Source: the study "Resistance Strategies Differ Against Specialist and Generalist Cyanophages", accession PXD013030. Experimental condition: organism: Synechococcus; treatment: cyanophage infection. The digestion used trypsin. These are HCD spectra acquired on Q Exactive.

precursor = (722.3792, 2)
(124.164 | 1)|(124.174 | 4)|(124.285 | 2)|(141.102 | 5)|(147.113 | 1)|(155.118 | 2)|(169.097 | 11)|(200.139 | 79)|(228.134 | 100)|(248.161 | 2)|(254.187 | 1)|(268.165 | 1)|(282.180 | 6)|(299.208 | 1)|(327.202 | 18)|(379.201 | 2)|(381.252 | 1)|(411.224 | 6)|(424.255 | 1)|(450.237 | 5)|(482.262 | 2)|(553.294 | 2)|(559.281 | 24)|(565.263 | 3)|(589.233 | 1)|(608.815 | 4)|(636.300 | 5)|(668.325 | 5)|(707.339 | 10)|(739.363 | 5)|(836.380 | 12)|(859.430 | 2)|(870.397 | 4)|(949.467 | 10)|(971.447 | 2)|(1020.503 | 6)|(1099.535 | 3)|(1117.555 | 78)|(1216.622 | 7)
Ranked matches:
* [+57.0215]-GLVPAIEAADAMTK (confidence 70%)
Observed mass: 1442.744 Da
Assignments:
141.10 → int. PA-CO
147.11 → y1+
169.10 → int. PA
200.14 → a2+
228.13 → b2+
248.16 → y2+
268.17 → int. VPA
282.18 → int. PAI
299.21 → a3+
327.20 → b3+
379.20 → y3+
381.25 → int. LVPA
411.22 → int. PAIE
424.26 → b4+
450.24 → y4+
482.26 → int. PAIEA
553.29 → int. PAIEAA
559.28 → y11++
565.26 → y5+
608.82 → y12++
636.30 → y6+
707.34 → y7+
836.38 → y8+
949.47 → y9+
1020.50 → y10+
1099.54 → y11-H2O+
1117.56 → y11+
1216.62 → y12+